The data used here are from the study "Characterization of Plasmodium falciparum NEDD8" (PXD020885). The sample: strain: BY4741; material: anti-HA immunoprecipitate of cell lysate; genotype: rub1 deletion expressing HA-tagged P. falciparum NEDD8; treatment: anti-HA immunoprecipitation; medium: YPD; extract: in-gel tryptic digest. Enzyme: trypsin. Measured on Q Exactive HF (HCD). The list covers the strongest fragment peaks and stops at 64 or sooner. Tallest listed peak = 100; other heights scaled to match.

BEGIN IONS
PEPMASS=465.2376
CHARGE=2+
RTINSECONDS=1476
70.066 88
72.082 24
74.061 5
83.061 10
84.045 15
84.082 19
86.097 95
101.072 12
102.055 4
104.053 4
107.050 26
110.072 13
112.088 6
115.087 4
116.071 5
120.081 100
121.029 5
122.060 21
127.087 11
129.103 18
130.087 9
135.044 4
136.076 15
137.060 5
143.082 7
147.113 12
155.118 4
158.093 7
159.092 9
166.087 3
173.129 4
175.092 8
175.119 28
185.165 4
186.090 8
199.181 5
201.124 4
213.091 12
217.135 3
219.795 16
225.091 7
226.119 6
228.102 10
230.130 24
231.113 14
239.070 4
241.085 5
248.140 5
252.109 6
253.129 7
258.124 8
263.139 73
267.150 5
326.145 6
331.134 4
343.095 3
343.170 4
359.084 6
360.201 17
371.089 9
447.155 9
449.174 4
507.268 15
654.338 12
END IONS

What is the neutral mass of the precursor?
Result 928.461 Da; calc: (m/z − 1.00728) × 2.

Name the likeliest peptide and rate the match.
* QFFFGQR, confident, 99%

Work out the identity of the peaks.
84.045 imm(Q-17); 101.072 a1; 112.088 imm(R-17); 120.081 imm(F); 158.093 y1-17; 175.119 y1; 248.140 a2; 258.124 b2-18; 343.170 y3-17; 360.201 y3; 507.268 y4; 654.338 y5

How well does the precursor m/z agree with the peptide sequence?
The error is +5.5 ppm, given a calculated m/z of 465.2350.

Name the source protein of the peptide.
Alpha-mannosidase (AMS1, P22855), residues 388 to 394.

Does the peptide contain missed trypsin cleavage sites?
It has none.